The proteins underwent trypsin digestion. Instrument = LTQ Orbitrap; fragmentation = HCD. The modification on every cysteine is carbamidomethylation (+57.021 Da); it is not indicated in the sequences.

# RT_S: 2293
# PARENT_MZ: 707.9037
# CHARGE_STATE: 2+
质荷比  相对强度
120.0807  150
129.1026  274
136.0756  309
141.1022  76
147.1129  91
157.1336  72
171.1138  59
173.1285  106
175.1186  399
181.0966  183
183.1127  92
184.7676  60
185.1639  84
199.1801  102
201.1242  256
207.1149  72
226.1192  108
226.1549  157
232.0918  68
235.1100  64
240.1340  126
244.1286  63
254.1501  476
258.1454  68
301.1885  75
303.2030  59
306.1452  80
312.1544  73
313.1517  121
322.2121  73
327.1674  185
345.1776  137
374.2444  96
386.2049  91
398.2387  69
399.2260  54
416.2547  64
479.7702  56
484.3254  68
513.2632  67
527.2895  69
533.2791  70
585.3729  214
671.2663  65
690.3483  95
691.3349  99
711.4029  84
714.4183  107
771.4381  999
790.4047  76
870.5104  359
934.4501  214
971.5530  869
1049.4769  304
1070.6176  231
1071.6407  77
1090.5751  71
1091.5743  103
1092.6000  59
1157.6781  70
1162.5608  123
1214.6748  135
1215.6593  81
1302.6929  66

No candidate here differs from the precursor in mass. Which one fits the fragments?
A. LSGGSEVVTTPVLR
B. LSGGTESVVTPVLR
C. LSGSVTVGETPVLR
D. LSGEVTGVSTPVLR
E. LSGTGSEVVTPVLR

C
The number of matched b and y ions is 6 for A, 6 for B, 12 for C, 6 for D and 6 for E.

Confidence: 0.99
Interpreted peaks:
771.4381	y7
971.5530	y9
175.1186	y1
870.5104	y8
201.1242	b2
1070.6176	y10
585.3729	y5
327.1674	b4-H2O
345.1776	b4
1214.6748	y12
240.1340	b3-H2O
226.1192	internal GSV-H2O
714.4183	y6
173.1285	a2
183.1127	b2-H2O
232.0918	internal SGS
258.1454	b3
484.3254	y4
244.1286	internal GSV